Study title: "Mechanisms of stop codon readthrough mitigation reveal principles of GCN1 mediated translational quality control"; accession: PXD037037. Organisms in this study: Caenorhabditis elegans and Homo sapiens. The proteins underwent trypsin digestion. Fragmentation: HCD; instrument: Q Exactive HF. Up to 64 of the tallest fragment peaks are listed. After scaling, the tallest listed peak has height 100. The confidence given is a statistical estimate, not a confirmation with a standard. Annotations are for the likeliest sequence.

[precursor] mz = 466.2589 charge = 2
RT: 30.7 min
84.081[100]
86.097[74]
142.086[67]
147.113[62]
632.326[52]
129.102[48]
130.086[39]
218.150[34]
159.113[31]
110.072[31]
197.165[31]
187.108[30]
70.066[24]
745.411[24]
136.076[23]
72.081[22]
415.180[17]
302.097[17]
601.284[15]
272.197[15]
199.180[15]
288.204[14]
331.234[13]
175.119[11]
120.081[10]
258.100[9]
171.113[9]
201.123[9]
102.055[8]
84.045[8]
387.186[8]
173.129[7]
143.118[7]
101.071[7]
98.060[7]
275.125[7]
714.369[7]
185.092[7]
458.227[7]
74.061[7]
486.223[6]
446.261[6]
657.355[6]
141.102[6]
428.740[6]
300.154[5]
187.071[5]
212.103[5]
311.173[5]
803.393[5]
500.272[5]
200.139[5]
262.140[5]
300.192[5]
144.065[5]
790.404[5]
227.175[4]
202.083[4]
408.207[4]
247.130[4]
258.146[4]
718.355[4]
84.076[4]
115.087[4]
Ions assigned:
ion	m/z
y1 +K	147.113
y2 +A	218.150
y3 +I	331.234
y4 +D	446.261
y6 +GE	632.326
y7 +I	745.411
b2 +K[Carboxymethyl]I	300.192
b5 +GED	601.284
b6 +I	714.369
y1-H2O	129.102
y1-NH3	130.086
y2-H2O	200.139
y2-NH3	201.123
a1	159.113
a2	272.197
IGE internal	300.154
GED internal	302.097
IGED internal	415.180
immonium E-H2O	84.045
immonium K-NH3	84.081
immonium L/I	86.097
immonium E	102.055
Ranking:
1) K[Carboxymethyl]IGEDIAK, 0.75
2) something else, 0.25